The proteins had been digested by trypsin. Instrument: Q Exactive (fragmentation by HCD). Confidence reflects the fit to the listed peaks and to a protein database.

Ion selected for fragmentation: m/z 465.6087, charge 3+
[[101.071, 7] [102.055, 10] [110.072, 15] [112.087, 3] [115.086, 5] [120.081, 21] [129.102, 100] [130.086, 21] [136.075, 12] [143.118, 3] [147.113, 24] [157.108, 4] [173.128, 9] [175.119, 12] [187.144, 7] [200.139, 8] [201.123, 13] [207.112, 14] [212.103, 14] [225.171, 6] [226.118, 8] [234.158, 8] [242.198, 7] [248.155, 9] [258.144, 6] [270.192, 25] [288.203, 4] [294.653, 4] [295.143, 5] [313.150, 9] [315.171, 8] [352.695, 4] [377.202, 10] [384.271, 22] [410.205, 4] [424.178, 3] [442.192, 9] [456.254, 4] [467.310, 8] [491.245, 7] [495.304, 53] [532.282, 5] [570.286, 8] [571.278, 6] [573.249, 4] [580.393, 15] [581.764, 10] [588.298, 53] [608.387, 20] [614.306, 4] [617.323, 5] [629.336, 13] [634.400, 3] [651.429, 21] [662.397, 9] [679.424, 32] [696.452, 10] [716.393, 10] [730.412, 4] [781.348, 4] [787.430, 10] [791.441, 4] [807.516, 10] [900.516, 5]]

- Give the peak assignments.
  y1-H2O	129.102
b4	495.304
y5	588.298
b6	679.424
b2	270.192
y1	147.113
y1-NH3	130.086
a6	651.429
b5	608.387
a5	580.393
int(PN)	212.103
b3-H2O 2+	175.119
y6	716.393
b7	807.516
y3	377.202
y7	787.430
imm E	102.055
b6-NH3	662.397
int(PNT)	313.150
int(PNTE)	442.192
b4 2+	248.155
int(PQ)	226.118
int(AK)	200.139
a4	467.310
y5-H2O	570.286
y4	491.245
a2	242.198
imm Q	101.071
y2-H2O	258.144
y8	900.516
y5 2+	294.653
imm R-NH3	112.087

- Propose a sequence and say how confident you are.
  1. RIPQLAKPNTEK (confidence 0.99)